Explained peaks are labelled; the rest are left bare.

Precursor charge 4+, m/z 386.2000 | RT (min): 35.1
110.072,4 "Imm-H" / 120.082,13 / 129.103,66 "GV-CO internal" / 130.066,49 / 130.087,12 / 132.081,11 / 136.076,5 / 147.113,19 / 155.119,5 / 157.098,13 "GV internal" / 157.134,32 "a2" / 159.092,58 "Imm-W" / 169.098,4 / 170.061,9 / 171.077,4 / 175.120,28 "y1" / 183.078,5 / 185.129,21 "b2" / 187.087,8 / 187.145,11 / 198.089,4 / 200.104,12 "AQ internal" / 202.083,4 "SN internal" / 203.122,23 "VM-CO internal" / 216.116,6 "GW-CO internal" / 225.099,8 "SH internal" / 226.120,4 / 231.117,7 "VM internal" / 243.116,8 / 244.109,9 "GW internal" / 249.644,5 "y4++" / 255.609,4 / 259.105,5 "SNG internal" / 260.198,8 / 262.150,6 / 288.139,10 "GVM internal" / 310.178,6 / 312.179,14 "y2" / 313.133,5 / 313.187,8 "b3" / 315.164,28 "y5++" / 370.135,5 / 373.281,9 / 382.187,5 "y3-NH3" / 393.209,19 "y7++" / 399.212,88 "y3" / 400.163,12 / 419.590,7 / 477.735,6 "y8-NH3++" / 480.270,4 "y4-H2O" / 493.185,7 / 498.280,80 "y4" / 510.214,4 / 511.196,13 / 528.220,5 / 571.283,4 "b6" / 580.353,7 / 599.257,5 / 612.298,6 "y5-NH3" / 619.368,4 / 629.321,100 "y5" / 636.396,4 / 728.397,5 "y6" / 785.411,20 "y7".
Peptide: LAQSNGWGVMVSHR
Conf.: near certain, 99%
Close rivals: none close
PTMs: none; Theoretical neutral mass: 1540.7569 Da; Intensity explained: 71%; Bonds covered: 10 of 13; Source protein: Beta-enolase (ENO3, P13929); Location: 359-372

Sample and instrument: Source organism: Homo sapiens. The digestion used trypsin. Tandem mass spectra were obtained by HCD.